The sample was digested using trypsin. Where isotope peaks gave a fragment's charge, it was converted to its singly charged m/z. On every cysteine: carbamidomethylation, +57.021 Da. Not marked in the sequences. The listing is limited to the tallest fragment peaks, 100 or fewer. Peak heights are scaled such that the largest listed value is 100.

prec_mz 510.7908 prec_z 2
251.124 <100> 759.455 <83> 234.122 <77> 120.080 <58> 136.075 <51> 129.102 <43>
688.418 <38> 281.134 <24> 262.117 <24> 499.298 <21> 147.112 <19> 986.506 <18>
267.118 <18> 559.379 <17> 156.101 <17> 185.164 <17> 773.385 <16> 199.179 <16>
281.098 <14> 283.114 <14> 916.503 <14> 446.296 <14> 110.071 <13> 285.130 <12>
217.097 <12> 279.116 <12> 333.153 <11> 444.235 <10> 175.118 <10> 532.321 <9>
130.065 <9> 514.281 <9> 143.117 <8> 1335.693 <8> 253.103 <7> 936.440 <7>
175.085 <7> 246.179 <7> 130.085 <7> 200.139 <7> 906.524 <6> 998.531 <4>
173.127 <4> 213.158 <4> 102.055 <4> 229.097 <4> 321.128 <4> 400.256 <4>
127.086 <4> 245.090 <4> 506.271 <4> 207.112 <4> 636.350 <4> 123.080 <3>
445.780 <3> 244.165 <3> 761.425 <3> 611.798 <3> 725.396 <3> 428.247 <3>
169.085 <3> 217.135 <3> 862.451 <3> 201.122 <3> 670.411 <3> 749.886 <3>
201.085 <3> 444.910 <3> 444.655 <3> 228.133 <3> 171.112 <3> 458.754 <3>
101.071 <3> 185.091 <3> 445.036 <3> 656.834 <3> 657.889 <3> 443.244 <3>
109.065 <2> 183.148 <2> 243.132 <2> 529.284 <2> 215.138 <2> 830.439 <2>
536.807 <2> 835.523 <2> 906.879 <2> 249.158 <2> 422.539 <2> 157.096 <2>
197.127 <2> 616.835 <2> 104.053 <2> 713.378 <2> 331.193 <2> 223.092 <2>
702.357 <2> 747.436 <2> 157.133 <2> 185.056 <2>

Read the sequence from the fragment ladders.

The precursor appears at m/z 510.7908 with charge 2+; its neutral mass is 1019.567 Da.

Here is the y series, read from the C-terminus and starting from water plus a proton (19.018):
y1 147.112: +128.094 = K
y(n) 532.321: +385.209 = an unassigned stretch
y(n) 688.418: +156.097 = R
y(n) 759.455: +71.037 = A
y(n) 906.524: +147.069 = F
Delta mass, final y ion to intact peptide (MH+): 114.05 = N

b series | from N-terminus | start H+ (1.007):
b2 262.117: +261.110 = tentatively F + N, order unknown
b3 333.153: +71.036 = A

Together the steps give NFAR{385.209}K, with each open stretch written as its mass.

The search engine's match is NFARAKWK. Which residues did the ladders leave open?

AKW accounts for the 385.209 gap (calc. 385.211).
Its calculated mass is 1019.566 Da, and the precursor gives 1019.567.

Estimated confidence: 98%
Labelled peaks: 120.080 F immonium; 129.102 y1-H2O+; 130.085 y1-NH3+; 147.112 y1+; 234.122 a2+; 245.090 b2-NH3+; 262.117 b2+; 333.153 b3+; 532.321 y4+; 688.418 y5+; 759.455 y6+; 906.524 y7+